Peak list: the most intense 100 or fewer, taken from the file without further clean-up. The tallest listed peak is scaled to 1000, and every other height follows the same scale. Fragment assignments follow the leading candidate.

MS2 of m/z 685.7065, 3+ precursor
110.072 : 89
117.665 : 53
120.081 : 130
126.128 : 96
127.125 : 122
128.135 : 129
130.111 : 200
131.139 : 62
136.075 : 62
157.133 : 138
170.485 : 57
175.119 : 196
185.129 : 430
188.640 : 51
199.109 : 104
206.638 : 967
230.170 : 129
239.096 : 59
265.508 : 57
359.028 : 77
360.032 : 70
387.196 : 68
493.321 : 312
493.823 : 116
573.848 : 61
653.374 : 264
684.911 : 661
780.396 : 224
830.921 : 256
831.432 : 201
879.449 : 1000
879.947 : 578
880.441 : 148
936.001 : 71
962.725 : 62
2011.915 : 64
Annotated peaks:
  879.449 y17++
  879.947 y17++ iso1
  185.129 b2
  830.921 y16++
  780.396 y15++
  175.119 y1
  880.441 y17++ iso2
  157.133 a2
  120.081 Imm-F
  199.109 PT internal
  936.001 y18++
Top candidate: IAIPTNGGGREDTVAPLFAR
Conf.: probable, 90%
Modifications: none
Precursor error: +3.3 ppm
Explained intensity: 44%
Backbone bonds with an ion: 5 of 19
Organism: Pyrococcus furiosus
Neutral mass: 2054.098 Da
Stretches of unproven order: I1-A2, N6-A19

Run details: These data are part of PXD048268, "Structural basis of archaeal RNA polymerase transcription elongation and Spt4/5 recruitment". Species of origin: Pyrococcus furiosus. Recorded for this sample: material: His-tag affinity eluate from cell lysate; genotype: His-tagged rpoD (RNA polymerase subunit D); treatment: pulldown bait: His-tagged RNA polymerase; time: 12 hours growth; medium: half-strength SME with yeast extract, peptone, pyruvate; setting: 95 °C, anaerobic. The proteins had been digested by trypsin. The peptides were measured on Q Exactive HF.